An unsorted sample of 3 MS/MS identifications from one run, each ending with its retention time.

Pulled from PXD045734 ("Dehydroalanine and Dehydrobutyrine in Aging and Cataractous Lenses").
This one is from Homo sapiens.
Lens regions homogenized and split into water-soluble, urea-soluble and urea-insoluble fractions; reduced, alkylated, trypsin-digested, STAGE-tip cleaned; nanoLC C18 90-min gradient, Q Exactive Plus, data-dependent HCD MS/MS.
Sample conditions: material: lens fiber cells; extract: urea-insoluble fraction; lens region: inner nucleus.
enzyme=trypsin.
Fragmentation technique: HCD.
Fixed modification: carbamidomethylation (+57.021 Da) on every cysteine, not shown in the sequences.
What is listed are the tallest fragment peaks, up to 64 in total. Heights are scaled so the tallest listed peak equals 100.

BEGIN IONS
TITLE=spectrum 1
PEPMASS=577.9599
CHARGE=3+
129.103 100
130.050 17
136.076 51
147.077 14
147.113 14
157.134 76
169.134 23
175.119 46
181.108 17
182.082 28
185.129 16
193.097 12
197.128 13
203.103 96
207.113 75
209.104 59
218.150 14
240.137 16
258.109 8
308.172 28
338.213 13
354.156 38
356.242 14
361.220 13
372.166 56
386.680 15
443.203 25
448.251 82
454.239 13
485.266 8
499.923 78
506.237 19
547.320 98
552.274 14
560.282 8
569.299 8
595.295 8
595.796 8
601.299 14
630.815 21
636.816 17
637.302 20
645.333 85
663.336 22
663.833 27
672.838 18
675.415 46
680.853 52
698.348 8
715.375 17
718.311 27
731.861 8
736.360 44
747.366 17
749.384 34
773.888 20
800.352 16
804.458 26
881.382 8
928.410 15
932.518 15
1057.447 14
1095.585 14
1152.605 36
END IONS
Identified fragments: {"136.08": "imm. Y", "175.12": "y1", "181.11": "int. HA-CO", "207.11": "a2", "209.10": "int. HA", "258.11": "int. QE", "338.21": "y6^2+", "354.16": "b3-H2O", "361.22": "y3", "372.17": "b3", "443.20": "b4", "448.25": "y4", "454.24": "y12^3+", "499.92": "y13^3+", "547.32": "y5", "636.82": "y11-NH3^2+", "645.33": "y11^2+", "675.42": "y6", "680.85": "y12^2+", "749.38": "y13^2+", "800.35": "b7", "804.46": "y7", "928.41": "b8", "932.52": "y8", "1057.45": "b9", "1095.59": "y9", "1152.61": "y10"}
Matches:
1. SFHAHGYQEKVSSVR	0.99
Retention time: 26.7 min

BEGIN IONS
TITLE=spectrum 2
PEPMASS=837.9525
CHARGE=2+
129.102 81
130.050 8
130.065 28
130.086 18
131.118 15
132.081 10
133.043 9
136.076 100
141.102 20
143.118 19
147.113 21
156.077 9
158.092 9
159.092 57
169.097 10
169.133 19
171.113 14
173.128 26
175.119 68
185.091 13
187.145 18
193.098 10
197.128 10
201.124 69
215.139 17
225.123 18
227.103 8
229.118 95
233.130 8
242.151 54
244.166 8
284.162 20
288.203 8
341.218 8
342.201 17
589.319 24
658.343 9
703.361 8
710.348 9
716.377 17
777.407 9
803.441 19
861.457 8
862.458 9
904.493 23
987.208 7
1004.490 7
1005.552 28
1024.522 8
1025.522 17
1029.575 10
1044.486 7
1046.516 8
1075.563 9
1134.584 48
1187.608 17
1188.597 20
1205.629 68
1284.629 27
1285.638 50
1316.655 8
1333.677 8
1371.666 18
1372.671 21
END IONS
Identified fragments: {"129.10": "y1-H2O", "130.09": "y1-NH3", "147.11": "y1", "201.12": "a2", "229.12": "b2", "342.20": "b3", "589.32": "y5", "658.34": "y12-H2O^2+", "803.44": "y7", "904.49": "y8", "1005.55": "y9", "1134.58": "y10", "1187.61": "y11-H2O", "1188.60": "y11-NH3", "1205.63": "y11", "1316.66": "y12-NH3", "1333.68": "y12"}
Matches:
1. VELQAQ[+0.9840]TTTLEQ[+0.9840]AIK	0.99
Retention time: 50.3 min

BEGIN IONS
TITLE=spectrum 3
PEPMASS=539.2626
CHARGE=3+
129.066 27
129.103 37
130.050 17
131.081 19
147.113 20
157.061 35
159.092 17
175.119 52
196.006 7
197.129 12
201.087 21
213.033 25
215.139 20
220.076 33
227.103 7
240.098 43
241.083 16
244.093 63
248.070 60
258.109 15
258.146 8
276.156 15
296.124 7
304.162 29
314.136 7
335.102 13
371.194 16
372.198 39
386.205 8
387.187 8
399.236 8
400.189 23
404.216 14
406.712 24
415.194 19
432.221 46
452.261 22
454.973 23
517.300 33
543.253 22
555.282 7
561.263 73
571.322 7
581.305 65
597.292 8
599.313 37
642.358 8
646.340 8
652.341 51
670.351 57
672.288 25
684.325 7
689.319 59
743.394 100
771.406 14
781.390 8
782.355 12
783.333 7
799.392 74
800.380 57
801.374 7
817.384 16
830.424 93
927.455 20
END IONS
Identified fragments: {"175.12": "y1", "201.09": "int. AE", "215.14": "a2", "240.10": "int. EQ-H2O", "258.11": "int. EQ", "304.16": "y2", "399.24": "b3", "400.19": "y6-H2O^2+", "415.19": "y3-NH3", "432.22": "y3", "452.26": "b4-H2O", "543.25": "y4-H2O", "561.26": "y4", "571.32": "a5", "581.31": "b5-H2O", "599.31": "b5", "642.36": "a6", "652.34": "b6-H2O", "670.35": "b6", "672.29": "y5-NH3", "689.32": "y5", "781.39": "b7-H2O", "799.39": "b7", "817.38": "y6", "927.46": "b8"}
Matches:
1. EIRAEAEQQQ[+0.9840]QER	0.95
Retention time: 24.0 min